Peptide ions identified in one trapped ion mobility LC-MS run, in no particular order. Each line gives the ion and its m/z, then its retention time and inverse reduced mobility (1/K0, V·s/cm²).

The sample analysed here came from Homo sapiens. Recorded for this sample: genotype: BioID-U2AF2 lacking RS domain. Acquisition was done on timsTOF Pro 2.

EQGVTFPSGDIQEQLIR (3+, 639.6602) RT 77.5 min; 1/K0 = 0.891
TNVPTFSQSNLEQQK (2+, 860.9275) RT 54.8 min; 1/K0 = 1.106
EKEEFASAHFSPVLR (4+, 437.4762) RT 55.5 min; 1/K0 = 0.844
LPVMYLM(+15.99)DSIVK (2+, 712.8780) RT 78.8 min; 1/K0 = 1.023
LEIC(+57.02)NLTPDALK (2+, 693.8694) RT 73.5 min; 1/K0 = 1.008
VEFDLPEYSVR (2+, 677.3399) RT 73.6 min; 1/K0 = 0.991
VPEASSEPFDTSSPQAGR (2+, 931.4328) RT 50.1 min; 1/K0 = 1.109
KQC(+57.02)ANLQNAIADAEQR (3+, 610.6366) RT 49.8 min; 1/K0 = 0.903
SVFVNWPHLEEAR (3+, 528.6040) RT 70.2 min; 1/K0 = 0.887
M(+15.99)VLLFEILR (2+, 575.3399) RT 93.1 min; 1/K0 = 0.908
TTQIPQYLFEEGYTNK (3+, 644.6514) RT 74.9 min; 1/K0 = 0.903
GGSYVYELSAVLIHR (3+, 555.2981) RT 82.3 min; 1/K0 = 0.894
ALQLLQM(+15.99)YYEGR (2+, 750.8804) RT 72.4 min; 1/K0 = 1.060
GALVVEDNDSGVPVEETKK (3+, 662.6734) RT 51.4 min; 1/K0 = 0.963
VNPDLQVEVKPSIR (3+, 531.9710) RT 56.6 min; 1/K0 = 0.885
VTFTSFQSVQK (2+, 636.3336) RT 57.3 min; 1/K0 = 0.958
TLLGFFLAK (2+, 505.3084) RT 89.8 min; 1/K0 = 0.872
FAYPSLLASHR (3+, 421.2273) RT 60.9 min; 1/K0 = 0.792
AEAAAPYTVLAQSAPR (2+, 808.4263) RT 63.1 min; 1/K0 = 1.075
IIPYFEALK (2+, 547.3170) RT 76.5 min; 1/K0 = 0.895
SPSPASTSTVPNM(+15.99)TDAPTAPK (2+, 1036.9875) RT 44.6 min; 1/K0 = 1.220
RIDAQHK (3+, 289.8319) RT 68.6 min; 1/K0 = 0.663
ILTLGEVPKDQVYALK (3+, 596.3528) RT 71.1 min; 1/K0 = 0.956
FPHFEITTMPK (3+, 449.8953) RT 67.0 min; 1/K0 = 0.791
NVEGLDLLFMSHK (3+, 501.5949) RT 80.3 min; 1/K0 = 0.828
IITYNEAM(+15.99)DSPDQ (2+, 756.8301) RT 52.8 min; 1/K0 = 1.034
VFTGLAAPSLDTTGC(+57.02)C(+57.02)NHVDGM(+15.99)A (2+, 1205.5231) RT 71.1 min; 1/K0 = 1.279
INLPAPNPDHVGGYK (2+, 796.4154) RT 55.6 min; 1/K0 = 1.056
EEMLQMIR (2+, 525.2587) RT 61.1 min; 1/K0 = 0.881
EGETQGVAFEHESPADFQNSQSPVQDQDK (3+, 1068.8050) RT 59.3 min; 1/K0 = 1.058
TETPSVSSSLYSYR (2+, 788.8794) RT 58.3 min; 1/K0 = 1.071
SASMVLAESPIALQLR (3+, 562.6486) RT 78.2 min; 1/K0 = 0.924
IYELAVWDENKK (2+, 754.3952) RT 61.2 min; 1/K0 = 1.115
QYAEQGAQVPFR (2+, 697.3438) RT 50.9 min; 1/K0 = 1.003
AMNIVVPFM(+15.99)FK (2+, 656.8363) RT 85.9 min; 1/K0 = 0.950
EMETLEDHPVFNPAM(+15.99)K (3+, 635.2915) RT 58.5 min; 1/K0 = 0.980
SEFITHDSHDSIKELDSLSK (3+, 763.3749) RT 56.6 min; 1/K0 = 0.976
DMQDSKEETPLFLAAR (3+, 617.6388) RT 66.2 min; 1/K0 = 0.931
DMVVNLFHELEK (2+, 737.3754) RT 85.7 min; 1/K0 = 1.103
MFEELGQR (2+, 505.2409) RT 50.6 min; 1/K0 = 0.884
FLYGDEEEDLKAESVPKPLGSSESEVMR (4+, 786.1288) RT 71.7 min; 1/K0 = 0.992
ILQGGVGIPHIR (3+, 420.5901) RT 58.1 min; 1/K0 = 0.788